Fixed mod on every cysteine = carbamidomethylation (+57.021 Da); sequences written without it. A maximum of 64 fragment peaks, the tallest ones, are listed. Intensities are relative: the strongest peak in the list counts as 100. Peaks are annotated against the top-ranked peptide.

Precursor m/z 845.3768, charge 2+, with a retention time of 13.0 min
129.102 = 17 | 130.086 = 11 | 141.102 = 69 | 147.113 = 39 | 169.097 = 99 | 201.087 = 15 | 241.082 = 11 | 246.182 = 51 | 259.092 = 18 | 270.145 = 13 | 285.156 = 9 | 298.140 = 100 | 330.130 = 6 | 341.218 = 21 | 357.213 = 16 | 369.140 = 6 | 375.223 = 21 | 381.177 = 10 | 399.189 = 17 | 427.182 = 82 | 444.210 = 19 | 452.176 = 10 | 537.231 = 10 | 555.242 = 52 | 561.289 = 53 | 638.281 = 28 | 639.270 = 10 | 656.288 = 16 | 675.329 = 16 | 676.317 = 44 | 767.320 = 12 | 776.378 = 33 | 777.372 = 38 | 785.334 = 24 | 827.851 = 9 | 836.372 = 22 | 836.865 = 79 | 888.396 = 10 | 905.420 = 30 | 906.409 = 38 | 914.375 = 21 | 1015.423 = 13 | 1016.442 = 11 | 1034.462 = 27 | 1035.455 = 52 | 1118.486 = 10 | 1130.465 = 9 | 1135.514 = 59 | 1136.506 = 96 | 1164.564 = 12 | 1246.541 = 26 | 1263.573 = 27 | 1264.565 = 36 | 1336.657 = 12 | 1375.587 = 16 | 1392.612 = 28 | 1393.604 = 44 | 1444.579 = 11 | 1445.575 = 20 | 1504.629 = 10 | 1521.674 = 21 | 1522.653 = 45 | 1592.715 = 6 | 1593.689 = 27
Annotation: 147.113 y1 +K; 246.182 y2 +V; 375.223 y3 +E; 561.289 y5 +GE; 675.329 y6 +N; 776.378 y7 +T; 905.420 y8 +E; 1034.462 y9 +E; 1135.514 y10 +T; 1263.573 y11 +Q; 1392.612 y12 +E; 169.097 b2 +PA; 298.140 b3 +E; 427.182 b4 +E; 555.242 b5 +Q; 656.288 b6 +T; 785.334 b7 +E; 914.375 b8 +E; 1015.423 b9 +T; 1444.579 b13; 129.102 y1-H2O; 130.086 y1-NH3; 357.213 y3-H2O; 888.396 y8-NH3; 444.210 y8-H2O++; 1118.486 y10-NH3; 1246.541 y11-NH3; 1375.587 y12-NH3; 1504.629 y13-NH3; 537.231 b5-H2O; 638.281 b6-H2O; 639.270 b6-NH3; 767.320 b7-H2O; 141.102 a2; 270.145 a3; 399.189 a4; 836.372 p-H2O++; 836.865 p-NH3++; 201.087 int. AE; 241.082 int. EE-H2O; 259.092 int. EE; 330.130 int. AEE; 1393.604 y12 13C; 1445.575 b13 13C
Candidate sequences:
#1 PAEEQTEETNGEEVK: 99%
Modifications: none | Precursor mass error: +0.8 ppm | Share of listed intensity explained: 72% | Backbone bonds with an ion: 12 of 14 | From protein: U1-type domain-containing protein (NEZAVI_LOCUS6119, A0A9P0MDG5) | Protein positions: 695-709 | Protein's organism: Nezara viridula | Order taken from the database: P1-A2, G11-E12

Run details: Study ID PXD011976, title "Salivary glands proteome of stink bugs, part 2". Species of origin: Nezara viridula. Experimental condition: material: salivary glands; sex and stage: mature female; extract: soluble protein extract, trypsin digest. Digestion protease: trypsin. Which instrument? Q Exactive Plus.